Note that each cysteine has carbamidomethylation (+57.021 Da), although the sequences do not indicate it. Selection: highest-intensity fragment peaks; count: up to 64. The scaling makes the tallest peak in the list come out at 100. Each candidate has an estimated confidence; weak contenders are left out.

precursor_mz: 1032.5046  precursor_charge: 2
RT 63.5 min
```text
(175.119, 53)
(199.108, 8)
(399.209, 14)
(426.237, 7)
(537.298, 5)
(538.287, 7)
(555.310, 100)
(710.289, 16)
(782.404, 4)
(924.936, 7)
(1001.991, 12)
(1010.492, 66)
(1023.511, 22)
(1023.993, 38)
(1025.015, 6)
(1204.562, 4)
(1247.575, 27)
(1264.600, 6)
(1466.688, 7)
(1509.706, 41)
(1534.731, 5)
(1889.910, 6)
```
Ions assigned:
175.119  y1 +R
555.310  y4 +SHR
1264.600  y10
199.108  b2 +TP
426.237  b4 +NL
1509.706  b14
1889.910  b17 +SHR
537.298  y4-H2O
538.287  y4-NH3
1247.575  y10-NH3
1534.731  y13-NH3
924.936  y16-NH3^2+
782.404  b8-H2O
1023.511  precursor-H2O^2+
1023.993  precursor-NH3^2+
Proposed peptides:
  TPNLSSSLPCSHLDSHRR [high]
Modified residues: only the fixed ones | Molecular formula: C84H138N30O29S | Monoisotopic mass: 2062.9967 Da | Precursor error: -1.0 ppm | Explained intensity: 73% | Residues the ladder does not order: T1-P2, N3-L4, S5-L8, P9-D14, S15-R17

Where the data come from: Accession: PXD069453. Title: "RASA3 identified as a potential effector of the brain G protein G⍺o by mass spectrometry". The sample was obtained from Mus musculus. Sample details: material: whole brain lysate immunoprecipitate; treatment: anti-Gαo IP, GDP; dose: 100 µM nucleotide; extract: gel plug in-gel tryptic digest. The peptides result from digestion with trypsin. Instrument = Q Exactive Plus.